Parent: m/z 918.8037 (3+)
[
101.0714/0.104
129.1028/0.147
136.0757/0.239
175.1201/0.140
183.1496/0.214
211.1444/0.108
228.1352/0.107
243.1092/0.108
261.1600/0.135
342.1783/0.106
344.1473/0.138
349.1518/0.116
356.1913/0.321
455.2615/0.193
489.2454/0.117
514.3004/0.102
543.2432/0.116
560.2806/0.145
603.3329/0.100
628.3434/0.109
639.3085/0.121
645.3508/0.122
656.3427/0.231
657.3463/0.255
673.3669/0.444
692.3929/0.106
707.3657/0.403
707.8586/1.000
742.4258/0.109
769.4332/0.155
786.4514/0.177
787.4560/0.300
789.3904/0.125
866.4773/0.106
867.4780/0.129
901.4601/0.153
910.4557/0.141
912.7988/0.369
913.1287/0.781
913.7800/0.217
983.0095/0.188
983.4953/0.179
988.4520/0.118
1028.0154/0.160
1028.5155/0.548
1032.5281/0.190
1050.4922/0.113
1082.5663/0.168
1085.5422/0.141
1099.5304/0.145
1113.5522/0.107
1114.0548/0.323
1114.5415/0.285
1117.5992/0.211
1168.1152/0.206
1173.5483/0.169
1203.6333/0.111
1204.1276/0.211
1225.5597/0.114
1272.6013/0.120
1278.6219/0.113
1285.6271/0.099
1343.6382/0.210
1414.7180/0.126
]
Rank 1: QGYATGIVGKWHLGLGQGNVNWNER [good]
Monoisotopic mass: 2753.3786 Da; Organism: Cellulophaga lytica
Annotation: 175.1201 = y1, 988.4520 = y8, 1173.5483 = y10, 1343.6382 = y12, 983.0095 = y17^2, 1032.5281 = y18^2, 1117.5992 = y20^2, 1168.1152 = y21^2, 1203.6333 = y22^2, 349.1518 = b3, 101.0714 = a1, 912.7988 = precursor-H2O^3, 913.1287 = precursor-NH3^3, 228.1352 = GLG internal, 243.1092 = GQG internal, 136.0757 = Y immonium, 1204.1276 = y22^2 isotope

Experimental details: The study's record names Cellulophaga lytica and Pseudosulfitobacter pseudonitzschiae. The sample: material: cells from agar colonies; medium: RMAR agar (1.2% agar). Proteins were subjected to digestion with trypsin. The instrument was Orbitrap Exploris 480, and the fragmentation method was HCD.